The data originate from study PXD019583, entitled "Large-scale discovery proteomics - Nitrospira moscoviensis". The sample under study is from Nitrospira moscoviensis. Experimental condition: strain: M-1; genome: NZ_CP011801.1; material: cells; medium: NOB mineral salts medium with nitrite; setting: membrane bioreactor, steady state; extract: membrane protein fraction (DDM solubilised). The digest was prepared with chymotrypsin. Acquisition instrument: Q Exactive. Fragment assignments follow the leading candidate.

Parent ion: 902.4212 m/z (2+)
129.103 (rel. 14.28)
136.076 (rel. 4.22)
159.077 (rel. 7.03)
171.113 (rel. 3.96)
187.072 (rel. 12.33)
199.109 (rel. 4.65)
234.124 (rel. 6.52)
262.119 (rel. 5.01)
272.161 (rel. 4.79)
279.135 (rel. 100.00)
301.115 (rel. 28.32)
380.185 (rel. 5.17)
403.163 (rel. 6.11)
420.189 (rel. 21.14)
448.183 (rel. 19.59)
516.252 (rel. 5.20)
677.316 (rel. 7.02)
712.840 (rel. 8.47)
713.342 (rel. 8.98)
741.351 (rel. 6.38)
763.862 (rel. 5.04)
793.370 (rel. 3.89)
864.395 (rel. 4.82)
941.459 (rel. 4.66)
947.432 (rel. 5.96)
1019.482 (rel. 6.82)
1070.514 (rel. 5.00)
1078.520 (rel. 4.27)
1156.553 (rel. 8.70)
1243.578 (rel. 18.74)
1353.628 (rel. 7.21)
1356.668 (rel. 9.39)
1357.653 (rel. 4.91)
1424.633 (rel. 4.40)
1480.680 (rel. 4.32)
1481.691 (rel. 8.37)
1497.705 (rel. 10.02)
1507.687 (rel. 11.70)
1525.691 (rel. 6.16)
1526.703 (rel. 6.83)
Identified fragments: 279.135 is y2, 380.185 is y3, 677.316 is y6, 1019.482 is y9, 1156.553 is y10, 1243.578 is y11, 1356.668 is y12, 187.072 is b2, 301.115 is b3, 448.183 is b4, 941.459 is b8, 1070.514 is b9, 1353.628 is b12, 1424.633 is b13, 712.840 is b13++, 1525.691 is b14, 1507.687 is b14-H2O, 159.077 is a2, 420.189 is a4, 1497.705 is a14, 171.113 is int TP-CO, 199.109 is int TP, 234.124 is int NF-CO, 262.119 is int NF, 136.076 is imm(Y), 713.342 is b13++ isotope, 1526.703 is b14 isotope
Best match: GENFISHREGPEATPY
Assignment confidence: 0.99
Chemical formula: C79H114N22O27
Calculated mass: 1802.8224 Da
Error: +3.0 ppm
Cleavages seen: 12 of 15
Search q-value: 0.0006
Observed mass: 1802.828 Da
Order taken from the database: G1-E2, P11-E12, P15-Y16